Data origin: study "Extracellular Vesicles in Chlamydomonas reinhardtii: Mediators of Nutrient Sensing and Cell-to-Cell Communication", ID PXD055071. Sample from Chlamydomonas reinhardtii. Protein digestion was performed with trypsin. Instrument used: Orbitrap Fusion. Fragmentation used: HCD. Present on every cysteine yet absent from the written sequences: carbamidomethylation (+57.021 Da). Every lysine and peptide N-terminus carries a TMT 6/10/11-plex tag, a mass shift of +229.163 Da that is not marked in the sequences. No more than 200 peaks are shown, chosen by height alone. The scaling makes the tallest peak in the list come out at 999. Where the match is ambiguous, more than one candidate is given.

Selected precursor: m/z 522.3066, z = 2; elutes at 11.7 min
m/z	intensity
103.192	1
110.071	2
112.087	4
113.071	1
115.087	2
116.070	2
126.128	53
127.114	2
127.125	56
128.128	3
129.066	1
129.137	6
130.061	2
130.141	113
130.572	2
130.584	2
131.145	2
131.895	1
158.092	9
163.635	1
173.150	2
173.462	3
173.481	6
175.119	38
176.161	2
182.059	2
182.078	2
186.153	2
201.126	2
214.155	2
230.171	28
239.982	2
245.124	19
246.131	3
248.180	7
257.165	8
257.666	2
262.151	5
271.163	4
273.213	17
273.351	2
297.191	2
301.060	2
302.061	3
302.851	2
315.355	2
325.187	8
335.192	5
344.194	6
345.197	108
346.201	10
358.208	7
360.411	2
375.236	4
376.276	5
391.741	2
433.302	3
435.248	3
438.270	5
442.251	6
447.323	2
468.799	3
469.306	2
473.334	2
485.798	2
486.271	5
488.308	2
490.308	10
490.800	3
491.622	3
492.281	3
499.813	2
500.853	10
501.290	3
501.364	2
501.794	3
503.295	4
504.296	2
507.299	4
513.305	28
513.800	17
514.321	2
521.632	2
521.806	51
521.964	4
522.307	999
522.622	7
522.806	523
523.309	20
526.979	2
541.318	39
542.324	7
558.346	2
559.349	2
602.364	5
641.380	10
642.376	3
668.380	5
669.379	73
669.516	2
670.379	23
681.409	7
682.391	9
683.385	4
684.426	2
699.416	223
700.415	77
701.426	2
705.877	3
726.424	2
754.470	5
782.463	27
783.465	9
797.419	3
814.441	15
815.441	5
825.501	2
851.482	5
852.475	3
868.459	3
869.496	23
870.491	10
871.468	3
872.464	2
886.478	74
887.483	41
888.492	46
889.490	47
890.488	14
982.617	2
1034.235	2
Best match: DPVQISR
Match confidence: 0.99
Alternative assignments: nothing close
Calculated mass: 1042.5974 Da; Error: +1.2 ppm; Backbone bonds with an ion: 6 of 6; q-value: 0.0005; Protein match: Uncharacterized protein (CHLRE_02g077850v5, A0A2K3E0A7); Residues: 647-653; Species: Chlamydomonas reinhardtii; Neutral mass: 1042.599 Da
Assigned peaks:
* 522.307 = parent 2+
* 522.806 = parent 2+ 13C
* 699.416 = y6
* 130.141 = tag reporter
* 345.197 = b1
* 700.415 = y6 13C
* 669.379 = b4
* 127.125 = tag reporter
* 126.128 = tag reporter
* 541.318 = b3
* 175.119 = y1
* 230.171 = intact tag
* 513.305 = parent-H2O 2+
* 782.463 = b5
* 670.379 = b4 13C
* 869.496 = b6
* 523.309 = parent 2+ 13C2
* 245.124 = y2-NH3
* 346.201 = b1 13C
* 641.380 = a4
* 870.491 = b6 13C
* 158.092 = y1-NH3
* 682.391 = y6-NH3
* 783.465 = b5 13C
* 325.187 = int. PVQ
* 542.324 = b3 13C
* 681.409 = y6-H2O
* 358.208 = y3-NH3
* 129.137 = tag reporter
* 442.251 = b2
* 754.470 = a5
* 486.271 = y4-NH3
* 851.482 = b6-H2O
* 602.364 = y5
* 438.270 = int. PVQI
* 262.151 = y2
* 375.236 = y3
* 112.087 = imm. R-NH3
* 503.295 = y4
* 128.128 = tag reporter
* 852.475 = b6-NH3
* 131.145 = tag reporter
* 504.296 = y4 13C
* 201.126 = int. IS